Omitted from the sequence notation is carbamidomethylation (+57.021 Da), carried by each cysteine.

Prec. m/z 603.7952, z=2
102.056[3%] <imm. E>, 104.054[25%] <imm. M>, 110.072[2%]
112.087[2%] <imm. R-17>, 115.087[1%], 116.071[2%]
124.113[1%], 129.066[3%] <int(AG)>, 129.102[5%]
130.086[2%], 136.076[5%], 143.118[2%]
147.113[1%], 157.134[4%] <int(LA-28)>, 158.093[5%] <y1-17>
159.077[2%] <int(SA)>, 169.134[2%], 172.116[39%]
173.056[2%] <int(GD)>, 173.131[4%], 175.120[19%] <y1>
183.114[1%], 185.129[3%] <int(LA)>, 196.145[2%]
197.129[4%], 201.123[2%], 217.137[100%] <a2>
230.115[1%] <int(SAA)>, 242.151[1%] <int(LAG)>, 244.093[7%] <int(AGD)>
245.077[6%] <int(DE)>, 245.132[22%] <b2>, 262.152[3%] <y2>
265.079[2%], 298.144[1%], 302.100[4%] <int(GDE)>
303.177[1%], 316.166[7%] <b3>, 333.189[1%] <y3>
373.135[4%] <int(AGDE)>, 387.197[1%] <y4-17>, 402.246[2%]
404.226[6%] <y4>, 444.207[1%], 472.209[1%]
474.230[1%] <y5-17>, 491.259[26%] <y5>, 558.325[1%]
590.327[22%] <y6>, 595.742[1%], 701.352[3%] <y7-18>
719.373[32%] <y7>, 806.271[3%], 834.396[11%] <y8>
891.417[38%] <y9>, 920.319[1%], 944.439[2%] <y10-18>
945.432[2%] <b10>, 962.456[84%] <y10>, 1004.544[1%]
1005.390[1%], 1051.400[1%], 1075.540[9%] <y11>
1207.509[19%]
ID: MLAGDEVSAASR (99%)
Modifications: none | Monoisotopic mass: 1205.5710 Da | Mass error: +4.0 ppm | Explained intensity: 80% | Bonds covered: 11 of 11 | From protein: DNA repair protein RecN (HMPREF9195_01881, A0AA87NKW4) | Protein positions: 538-549 | Observed mass: 1205.576 Da | Residues whose order the peaks leave open: none

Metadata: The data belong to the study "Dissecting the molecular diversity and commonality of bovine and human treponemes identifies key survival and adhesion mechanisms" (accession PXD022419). Experimental condition: material: cell pellet. The peptides result from digestion with trypsin. Instrument: Q Exactive.